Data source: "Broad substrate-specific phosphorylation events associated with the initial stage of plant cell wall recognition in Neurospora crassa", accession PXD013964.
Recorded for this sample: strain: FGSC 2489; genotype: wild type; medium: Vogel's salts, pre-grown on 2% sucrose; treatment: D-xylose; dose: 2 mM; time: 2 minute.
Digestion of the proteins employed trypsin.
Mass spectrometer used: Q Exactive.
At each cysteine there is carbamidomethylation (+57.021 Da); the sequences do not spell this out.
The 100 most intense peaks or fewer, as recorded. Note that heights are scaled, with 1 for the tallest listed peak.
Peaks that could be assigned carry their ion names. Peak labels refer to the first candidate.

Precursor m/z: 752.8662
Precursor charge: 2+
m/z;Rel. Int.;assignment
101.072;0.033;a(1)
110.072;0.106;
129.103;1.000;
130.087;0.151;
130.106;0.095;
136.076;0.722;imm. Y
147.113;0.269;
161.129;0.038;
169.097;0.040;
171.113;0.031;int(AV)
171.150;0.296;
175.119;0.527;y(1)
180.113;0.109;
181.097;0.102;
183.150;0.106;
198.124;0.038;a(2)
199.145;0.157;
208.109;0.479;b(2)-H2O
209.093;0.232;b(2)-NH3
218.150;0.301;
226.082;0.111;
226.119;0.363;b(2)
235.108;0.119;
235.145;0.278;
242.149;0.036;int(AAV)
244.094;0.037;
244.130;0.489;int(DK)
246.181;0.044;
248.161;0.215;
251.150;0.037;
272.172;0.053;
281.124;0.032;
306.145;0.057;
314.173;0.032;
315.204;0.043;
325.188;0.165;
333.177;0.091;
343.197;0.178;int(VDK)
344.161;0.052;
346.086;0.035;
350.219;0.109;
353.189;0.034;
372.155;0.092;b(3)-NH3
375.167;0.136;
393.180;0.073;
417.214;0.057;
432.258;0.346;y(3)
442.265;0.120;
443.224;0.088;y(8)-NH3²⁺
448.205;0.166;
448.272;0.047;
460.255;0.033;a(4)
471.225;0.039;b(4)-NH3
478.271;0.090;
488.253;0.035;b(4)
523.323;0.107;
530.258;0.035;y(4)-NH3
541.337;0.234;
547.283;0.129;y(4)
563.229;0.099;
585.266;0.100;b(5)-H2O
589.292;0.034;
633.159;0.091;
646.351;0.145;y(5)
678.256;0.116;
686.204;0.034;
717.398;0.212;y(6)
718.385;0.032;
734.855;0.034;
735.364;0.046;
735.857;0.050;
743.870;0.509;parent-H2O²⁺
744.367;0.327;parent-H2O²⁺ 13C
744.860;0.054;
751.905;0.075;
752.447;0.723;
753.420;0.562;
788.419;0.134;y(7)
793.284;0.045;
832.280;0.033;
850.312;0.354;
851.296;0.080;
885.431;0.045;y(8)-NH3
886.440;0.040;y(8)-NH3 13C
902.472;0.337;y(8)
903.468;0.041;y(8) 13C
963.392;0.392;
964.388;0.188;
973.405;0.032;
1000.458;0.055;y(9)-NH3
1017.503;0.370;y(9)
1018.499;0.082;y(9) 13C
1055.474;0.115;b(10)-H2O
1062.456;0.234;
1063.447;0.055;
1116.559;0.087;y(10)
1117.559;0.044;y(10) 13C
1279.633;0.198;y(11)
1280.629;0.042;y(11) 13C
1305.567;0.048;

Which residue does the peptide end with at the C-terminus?
It is arginine (R).

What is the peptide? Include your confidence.
QPYVDNAAVDKER, probability 0.90